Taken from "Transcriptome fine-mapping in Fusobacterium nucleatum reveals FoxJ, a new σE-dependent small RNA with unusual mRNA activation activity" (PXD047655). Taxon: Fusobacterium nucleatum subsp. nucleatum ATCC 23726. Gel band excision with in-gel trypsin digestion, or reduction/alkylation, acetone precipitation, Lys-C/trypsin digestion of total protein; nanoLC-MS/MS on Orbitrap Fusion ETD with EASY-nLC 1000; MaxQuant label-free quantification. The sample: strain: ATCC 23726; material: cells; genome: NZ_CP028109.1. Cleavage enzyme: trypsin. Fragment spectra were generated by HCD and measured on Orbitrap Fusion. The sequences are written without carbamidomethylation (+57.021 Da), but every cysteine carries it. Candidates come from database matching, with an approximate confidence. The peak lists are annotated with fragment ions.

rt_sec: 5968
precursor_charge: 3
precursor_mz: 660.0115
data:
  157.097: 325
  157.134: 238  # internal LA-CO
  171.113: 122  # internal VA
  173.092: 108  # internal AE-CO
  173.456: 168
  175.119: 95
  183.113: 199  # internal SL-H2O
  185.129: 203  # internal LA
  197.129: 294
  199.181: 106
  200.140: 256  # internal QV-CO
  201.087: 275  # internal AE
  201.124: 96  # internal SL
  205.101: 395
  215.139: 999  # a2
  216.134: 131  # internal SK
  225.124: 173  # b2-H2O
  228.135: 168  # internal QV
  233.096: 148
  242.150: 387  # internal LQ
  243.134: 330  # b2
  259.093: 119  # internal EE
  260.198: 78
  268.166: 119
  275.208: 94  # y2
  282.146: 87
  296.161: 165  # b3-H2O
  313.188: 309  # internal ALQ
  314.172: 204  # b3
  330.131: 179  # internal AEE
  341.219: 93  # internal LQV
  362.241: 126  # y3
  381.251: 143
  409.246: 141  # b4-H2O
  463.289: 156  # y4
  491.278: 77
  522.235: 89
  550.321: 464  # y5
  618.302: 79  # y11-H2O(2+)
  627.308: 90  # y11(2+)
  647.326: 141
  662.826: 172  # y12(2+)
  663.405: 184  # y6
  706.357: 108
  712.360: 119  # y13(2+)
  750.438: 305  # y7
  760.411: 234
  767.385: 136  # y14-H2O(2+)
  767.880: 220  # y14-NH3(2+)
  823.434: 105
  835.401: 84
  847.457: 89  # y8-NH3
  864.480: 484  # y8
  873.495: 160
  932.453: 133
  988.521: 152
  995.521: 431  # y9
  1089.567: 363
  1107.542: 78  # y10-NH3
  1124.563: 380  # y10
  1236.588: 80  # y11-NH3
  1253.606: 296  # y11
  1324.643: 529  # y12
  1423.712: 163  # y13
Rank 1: ELALQVAEEMNSLSTSKK
Est. probability: 99%
Formula: C83H144N22O31S; Calculated monoisotopic mass: 1977.0089 Da; Mass error: +1.9 ppm; Explained intensity: 73%; Backbone bonds with an ion: 14 of 17; Protein match: RNA helicase (HMPREF0397_1226, D5RDE1); Stretches of unproven order: E1-L2, L4-Q5